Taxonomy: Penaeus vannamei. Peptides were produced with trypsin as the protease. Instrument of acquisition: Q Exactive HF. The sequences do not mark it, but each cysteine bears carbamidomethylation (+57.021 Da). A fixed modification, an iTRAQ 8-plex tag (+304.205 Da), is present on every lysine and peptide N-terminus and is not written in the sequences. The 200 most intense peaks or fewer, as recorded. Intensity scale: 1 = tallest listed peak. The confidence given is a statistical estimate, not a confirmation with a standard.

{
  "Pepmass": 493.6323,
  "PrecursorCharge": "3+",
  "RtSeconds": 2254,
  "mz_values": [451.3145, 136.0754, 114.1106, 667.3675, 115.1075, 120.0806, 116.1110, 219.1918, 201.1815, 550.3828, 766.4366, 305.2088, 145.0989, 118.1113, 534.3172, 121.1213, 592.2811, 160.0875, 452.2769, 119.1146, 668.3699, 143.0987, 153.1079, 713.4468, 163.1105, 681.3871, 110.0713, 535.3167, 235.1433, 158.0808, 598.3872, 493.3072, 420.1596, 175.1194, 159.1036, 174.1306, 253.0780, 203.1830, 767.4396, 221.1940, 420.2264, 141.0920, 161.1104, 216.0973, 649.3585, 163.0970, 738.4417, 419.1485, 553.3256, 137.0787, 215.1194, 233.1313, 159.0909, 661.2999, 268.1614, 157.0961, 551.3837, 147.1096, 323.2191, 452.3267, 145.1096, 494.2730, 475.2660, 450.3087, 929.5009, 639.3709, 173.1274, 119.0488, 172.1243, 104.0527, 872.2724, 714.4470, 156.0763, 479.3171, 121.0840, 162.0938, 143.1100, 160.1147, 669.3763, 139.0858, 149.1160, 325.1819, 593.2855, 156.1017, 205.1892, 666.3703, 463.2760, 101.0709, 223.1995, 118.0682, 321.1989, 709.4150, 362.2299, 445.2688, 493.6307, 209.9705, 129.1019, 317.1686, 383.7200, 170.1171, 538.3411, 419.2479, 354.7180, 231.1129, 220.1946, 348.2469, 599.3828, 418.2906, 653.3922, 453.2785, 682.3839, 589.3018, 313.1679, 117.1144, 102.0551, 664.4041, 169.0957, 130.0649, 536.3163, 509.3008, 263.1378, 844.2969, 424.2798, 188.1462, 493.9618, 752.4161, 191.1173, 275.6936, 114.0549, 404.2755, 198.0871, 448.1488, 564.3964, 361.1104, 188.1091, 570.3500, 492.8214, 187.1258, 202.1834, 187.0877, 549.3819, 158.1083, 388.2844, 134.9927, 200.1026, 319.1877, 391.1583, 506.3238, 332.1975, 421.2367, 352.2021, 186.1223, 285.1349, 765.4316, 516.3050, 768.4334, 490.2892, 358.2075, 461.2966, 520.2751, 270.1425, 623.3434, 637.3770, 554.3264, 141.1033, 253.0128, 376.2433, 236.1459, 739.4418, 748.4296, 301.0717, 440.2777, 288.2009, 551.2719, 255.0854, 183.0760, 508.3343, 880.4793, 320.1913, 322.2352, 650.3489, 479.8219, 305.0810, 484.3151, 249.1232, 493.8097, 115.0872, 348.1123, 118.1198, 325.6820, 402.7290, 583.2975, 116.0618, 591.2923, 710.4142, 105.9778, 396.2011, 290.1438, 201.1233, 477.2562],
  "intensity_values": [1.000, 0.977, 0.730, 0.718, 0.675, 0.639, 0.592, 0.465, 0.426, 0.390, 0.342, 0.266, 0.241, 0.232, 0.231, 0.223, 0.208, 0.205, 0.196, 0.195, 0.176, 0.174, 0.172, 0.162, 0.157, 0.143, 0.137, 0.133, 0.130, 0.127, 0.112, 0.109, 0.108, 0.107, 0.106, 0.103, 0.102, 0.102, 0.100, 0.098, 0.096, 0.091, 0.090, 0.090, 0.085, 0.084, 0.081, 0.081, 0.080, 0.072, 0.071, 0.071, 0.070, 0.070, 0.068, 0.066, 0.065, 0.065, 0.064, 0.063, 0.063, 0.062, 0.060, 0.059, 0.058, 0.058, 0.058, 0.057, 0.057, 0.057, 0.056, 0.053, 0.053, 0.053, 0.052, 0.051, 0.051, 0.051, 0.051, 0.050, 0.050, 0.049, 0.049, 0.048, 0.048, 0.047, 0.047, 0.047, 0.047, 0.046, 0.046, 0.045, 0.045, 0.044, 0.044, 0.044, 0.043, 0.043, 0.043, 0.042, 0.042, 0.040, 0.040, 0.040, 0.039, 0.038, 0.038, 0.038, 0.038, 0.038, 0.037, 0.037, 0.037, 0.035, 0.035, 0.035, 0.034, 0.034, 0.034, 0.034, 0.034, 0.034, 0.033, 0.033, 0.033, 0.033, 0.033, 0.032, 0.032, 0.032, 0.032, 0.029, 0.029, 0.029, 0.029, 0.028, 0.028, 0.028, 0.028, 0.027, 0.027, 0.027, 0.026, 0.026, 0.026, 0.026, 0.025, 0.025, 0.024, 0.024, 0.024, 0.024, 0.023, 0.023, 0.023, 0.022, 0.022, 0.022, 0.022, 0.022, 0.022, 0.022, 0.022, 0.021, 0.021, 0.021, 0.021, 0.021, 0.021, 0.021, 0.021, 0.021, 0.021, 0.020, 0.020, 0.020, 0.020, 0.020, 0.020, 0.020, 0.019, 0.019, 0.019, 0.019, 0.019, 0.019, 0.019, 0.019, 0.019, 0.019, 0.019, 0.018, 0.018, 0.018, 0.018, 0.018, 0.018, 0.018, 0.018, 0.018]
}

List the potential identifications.
FTNVYVK
Probability: 95%

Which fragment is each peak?
114.1106 reporter ion, 115.1075 reporter ion, 116.1110 reporter ion, 117.1144 reporter ion, 118.1113 reporter ion, 118.1198 reporter ion, 119.1146 reporter ion, 121.1213 reporter ion, 136.0754 Y immonium, 137.0787 Y immonium M+1, 275.6936 y2^2, 305.2088 intact tag, 424.2798 a1, 451.3145 y1, 452.2769 b1, 453.2785 b1 M+1, 493.6307 prec^3, 493.9618 prec^3 M+1, 550.3828 y2, 551.3837 y2 M+1, 553.3256 b2, 554.3264 b2 M+1, 639.3709 a3, 649.3585 b3-18, 667.3675 b3, 668.3699 b3 M+1, 669.3763 b3 M+2, 713.4468 y3, 714.4470 y3 M+1, 738.4417 a4, 739.4418 a4 M+1, 748.4296 b4-18, 766.4366 b4, 767.4396 b4 M+1, 929.5009 b5
Probably co-isolated: GTAFAQFK/3 at m/z 493.29, with 463.2760 b2, 534.3172 b3, 598.3872 y2, 681.3871 b4, 752.4161 b5, 880.4793 b6